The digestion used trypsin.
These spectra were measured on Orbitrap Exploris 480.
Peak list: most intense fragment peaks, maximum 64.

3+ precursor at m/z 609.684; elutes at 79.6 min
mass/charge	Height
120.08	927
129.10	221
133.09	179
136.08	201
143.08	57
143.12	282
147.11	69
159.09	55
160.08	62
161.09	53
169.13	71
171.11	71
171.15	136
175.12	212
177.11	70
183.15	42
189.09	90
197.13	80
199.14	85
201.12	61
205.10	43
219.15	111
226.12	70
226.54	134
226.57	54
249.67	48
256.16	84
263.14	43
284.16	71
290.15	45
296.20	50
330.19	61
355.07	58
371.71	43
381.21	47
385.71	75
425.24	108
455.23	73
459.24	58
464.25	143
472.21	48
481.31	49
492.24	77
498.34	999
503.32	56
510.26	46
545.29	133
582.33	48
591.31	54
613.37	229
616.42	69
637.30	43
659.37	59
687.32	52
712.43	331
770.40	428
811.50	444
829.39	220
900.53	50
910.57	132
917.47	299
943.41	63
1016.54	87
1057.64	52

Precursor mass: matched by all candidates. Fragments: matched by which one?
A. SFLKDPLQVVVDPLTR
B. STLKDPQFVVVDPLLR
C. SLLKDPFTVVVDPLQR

Select B (STLKDPQFVVVDPLLR).

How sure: firm, 99%
Identified fragments:
y1: 175.12
y4: 498.34
y4++: 249.67
y5: 613.37
y6: 712.43
y7: 811.50
y8: 910.57
y9: 1057.64
b2: 189.09
b5: 545.29
b7: 770.40
b7++: 385.71
b8: 917.47
b8++: 459.24
b9: 1016.54
y4-NH3: 481.31
b3-H2O: 284.16
a2: 161.09
int. VV-CO: 171.15
int. VV: 199.14
int. PQ: 226.12
int. VDPL: 425.24
Imm-F: 120.08